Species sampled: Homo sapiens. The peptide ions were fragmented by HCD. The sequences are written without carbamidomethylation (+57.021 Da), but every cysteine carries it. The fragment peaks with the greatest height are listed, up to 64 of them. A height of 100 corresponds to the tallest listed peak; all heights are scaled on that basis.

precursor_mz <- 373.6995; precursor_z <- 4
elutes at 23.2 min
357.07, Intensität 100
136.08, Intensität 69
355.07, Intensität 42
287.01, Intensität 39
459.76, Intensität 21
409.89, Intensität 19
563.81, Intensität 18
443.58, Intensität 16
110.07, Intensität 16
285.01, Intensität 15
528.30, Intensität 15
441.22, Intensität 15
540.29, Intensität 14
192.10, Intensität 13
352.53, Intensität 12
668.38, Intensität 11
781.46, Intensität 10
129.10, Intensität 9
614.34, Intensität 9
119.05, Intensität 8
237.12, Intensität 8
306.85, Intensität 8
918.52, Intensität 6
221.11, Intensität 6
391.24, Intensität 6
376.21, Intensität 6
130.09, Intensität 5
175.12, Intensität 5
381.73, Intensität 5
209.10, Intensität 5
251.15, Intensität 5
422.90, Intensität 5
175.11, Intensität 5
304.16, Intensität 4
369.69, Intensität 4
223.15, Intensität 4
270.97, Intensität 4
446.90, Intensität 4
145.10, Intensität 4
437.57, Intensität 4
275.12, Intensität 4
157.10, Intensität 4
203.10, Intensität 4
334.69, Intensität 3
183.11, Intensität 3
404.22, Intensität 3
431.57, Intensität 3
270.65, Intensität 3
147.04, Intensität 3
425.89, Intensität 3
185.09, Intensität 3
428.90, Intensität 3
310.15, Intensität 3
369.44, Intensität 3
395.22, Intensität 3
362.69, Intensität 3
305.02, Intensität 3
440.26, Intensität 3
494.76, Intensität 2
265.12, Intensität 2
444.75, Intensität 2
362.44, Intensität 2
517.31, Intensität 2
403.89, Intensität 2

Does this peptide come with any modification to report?
No modifications to list.

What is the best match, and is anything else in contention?
YTTAHHLKVHER - 99%

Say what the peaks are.
  110.07 imm(H)
  136.08 imm(Y)
  175.11 TT-CO internal
  175.12 y1
  185.09 TT-H2O internal
  203.10 TT internal
  209.10 AH internal
  221.11 y3++
  223.15 HL-CO internal
  237.12 a2
  251.15 HL internal
  265.12 b2
  270.65 y4++
  275.12 HH internal
  304.16 y2
  306.85 y7+++
  310.15 TAH internal
  334.69 y5++
  352.53 y8+++
  369.44 precursor-NH3++++
  369.69 precursor-NH3++++ M+1
  376.21 y9+++
  391.24 y6++
  409.89 y10+++
  441.22 y3
  443.58 y11+++
  459.76 y7++
  528.30 y8++
  540.29 y4
  563.81 y9++
  614.34 y10++
  668.38 y5
  781.46 y6
  918.52 y7

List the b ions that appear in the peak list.
b2.

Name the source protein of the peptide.
Zinc finger protein 143 (ZNF143, P52747), residues 248 to 259 (shared; other genes: 1).